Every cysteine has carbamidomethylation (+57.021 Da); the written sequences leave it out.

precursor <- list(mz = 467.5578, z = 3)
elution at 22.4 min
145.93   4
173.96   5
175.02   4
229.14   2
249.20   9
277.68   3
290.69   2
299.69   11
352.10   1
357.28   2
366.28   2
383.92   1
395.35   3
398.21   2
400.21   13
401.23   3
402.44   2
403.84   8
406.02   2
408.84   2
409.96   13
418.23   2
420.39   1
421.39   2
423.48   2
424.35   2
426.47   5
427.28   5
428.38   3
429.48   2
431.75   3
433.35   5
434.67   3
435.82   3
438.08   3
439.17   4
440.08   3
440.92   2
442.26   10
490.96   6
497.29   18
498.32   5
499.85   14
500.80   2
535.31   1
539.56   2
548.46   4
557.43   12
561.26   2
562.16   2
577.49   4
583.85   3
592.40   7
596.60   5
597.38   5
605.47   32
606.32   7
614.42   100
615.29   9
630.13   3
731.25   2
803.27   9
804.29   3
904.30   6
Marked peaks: 400.21 (y3), 497.29 (y4), 249.20 (y4(2+)), 299.69 (y5(2+)), 442.26 (y7(2+)), 499.85 (y8(2+)), 557.43 (y9(2+)), 614.42 (y10(2+)), 173.96 (b1), 803.27 (b6), 904.30 (b7), 145.93 (a1), 409.96 (y10(3+) or b10(3+)), 605.47 (y10-H2O(2+) or b10-NH3(2+)), 401.23 (y3 iso1), 498.32 (y4 iso1), 804.29 (b6 iso1)
Peptide: (ac)-MNDDRETPPKR (99%)
Mods: acetylation on the N-terminus | Chemical formula: C56H93N19O21S | Monoisotopic mass: 1399.6514 Da | Matched intensity: 65% | Cleavages seen: 7 of 10 | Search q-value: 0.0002 | Protein match: Phospholipid-transporting ATPase DRS2 (DRS2, P39524) | Location: 1-11 | Species: Saccharomyces cerevisiae

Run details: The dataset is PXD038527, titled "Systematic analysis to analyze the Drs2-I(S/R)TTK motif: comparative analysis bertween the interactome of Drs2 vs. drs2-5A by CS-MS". The specimen is from Saccharomyces cerevisiae. The sample: material: cells; treatment: DSSO crosslinking 2.5 mM; extract: GFP-Trap pull-down. The proteins were cleaved with trypsin. Precursors were fragmented using CID; instrument: LTQ Orbitrap Velos. MS2 resolution: low (0.5 m/z tolerance).